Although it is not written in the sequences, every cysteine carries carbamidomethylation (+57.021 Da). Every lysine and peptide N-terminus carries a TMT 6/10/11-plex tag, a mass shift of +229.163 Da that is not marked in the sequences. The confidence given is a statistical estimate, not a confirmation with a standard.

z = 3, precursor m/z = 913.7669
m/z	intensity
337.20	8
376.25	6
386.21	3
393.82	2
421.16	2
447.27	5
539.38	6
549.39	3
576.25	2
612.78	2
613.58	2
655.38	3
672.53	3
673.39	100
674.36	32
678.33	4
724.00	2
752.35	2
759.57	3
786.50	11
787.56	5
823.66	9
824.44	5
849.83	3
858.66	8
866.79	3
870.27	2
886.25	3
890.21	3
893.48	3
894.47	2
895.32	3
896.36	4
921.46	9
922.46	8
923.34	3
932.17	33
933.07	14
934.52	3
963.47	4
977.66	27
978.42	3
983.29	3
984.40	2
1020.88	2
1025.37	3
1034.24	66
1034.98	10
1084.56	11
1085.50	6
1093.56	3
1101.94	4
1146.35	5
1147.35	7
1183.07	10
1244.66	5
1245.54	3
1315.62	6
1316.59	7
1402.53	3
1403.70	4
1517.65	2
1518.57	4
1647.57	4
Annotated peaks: 376.25 y1, 447.27 y2, 576.25 y3, 673.39 y4, 337.20 y4++, 786.50 y5, 1093.56 y7, 386.21 b2, 549.39 b3, 678.33 b4, 921.46 b6, 1084.56 b7, 1244.66 b8, 1315.62 b9, 1402.53 b10, 1517.65 b11, 823.66 b12++, 977.66 b14++, 1034.24 b15++, 655.38 y4-H2O, 893.48 a6, 674.36 y4 M+1, 787.56 y5 M+1, 1085.50 b7 M+1, 1245.54 b8 M+1
First choice: GVYEGWYCASDECFLPEAK - 99%
PTMs: only the fixed ones
Calculated mass: 2738.2762 Da
Mass error: +1.0 ppm
Cleavages seen: 15 of 18
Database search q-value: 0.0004
Protein: Methionine--tRNA ligase, mitochondrial (MARS2, Q96GW9)
Residues: 163-181
Residues whose order the peaks leave open: G1-V2, G5-W6, C13-F14

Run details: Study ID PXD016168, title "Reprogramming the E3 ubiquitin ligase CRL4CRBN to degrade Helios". The sample was obtained from Homo sapiens. The sample: run type: fraction series; strain: Jurkat; material: cells; health: T-cell acute lymphoblastic leukemia cell line; time: 4 hours; tmt channels: vehicle (DMSO) x3, ALV1 1 µM, ALV2 1 µM; fraction: 2. The protease here was trypsin. Fragmentation by CID; spectra measured on Orbitrap Fusion Lumos. Low-resolution MS/MS; allow 0.5 m/z on fragment masses.